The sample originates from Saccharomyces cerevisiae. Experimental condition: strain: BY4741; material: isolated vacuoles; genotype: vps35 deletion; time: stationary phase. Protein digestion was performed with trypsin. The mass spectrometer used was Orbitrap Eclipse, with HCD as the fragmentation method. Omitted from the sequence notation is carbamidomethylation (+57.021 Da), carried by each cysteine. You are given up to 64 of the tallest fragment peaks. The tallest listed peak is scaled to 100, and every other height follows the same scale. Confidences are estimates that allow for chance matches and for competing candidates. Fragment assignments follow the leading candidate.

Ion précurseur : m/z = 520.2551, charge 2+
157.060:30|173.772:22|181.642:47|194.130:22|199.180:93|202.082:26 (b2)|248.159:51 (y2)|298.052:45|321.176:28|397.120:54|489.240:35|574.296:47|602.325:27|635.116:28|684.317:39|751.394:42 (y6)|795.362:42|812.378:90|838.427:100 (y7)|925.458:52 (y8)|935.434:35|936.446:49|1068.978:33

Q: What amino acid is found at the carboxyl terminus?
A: Lysine (K).

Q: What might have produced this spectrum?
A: NSSNEFLTK - 99%